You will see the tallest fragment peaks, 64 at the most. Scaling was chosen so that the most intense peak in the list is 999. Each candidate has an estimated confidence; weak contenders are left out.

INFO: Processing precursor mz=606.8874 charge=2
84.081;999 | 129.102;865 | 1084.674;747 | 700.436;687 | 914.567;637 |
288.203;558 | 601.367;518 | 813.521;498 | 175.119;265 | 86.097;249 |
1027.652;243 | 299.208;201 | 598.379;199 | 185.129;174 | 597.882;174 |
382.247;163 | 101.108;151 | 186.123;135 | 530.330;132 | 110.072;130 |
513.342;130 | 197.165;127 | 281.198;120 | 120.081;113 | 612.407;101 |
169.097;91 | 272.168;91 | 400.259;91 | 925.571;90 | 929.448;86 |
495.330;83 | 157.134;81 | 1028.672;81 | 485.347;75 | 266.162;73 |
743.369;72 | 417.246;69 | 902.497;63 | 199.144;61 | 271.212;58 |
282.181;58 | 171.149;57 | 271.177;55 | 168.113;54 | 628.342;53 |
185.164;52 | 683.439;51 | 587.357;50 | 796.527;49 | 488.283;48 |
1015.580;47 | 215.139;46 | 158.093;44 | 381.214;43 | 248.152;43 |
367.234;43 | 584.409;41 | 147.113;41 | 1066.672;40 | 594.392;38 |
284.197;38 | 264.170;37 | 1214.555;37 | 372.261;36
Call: KGLTLVALELR
Probability correct: 99%
Elemental formula: C55H101N15O15
Precursor mass error: +0.1 ppm
Intensity explained: 78%
Cleavages seen: 10 of 10
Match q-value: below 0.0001
Source protein: Nucleoside diphosphate kinase (ndk, Q0RPG8)
Protein's organism: Frankia alni
Interpreted peaks: 84.081 -> imm(K-NH3) | 86.097 -> imm(L/I) | 101.108 -> a1 | 157.134 -> AL-CO internal | 158.093 -> y1-NH3 | 168.113 -> b2-H2O | 169.097 -> b2-NH3 | 175.119 -> y1 | 185.129 -> AL internal | 186.123 -> b2 | 215.139 -> LT internal | 271.177 -> y2-NH3 | 271.212 -> a3 | 281.198 -> b3-H2O | 282.181 -> b3-NH3 | 284.197 -> LVA internal | 288.203 -> y2 | 299.208 -> b3 | 372.261 -> a4 | 382.247 -> b4-H2O | 400.259 -> b4 | 417.246 -> y3 | 485.347 -> a5 | 495.330 -> b5-H2O | 513.342 -> b5 | 530.330 -> y4 | 594.392 -> b6-H2O | 597.882 -> parent-H2O²⁺ | 598.379 -> parent-NH3²⁺ | 601.367 -> y5 | 612.407 -> b6 | 683.439 -> b7 | 700.436 -> y6 | 796.527 -> b8 | 813.521 -> y7 | 914.567 -> y8 | 925.571 -> b9 | 1027.652 -> y9 | 1066.672 -> y10-H2O | 1084.674 -> y10

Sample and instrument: Sample: Frankia alni ACN14a. The sample: strain: ACN14a. The protease used was trypsin. Acquisition was done on Q Exactive.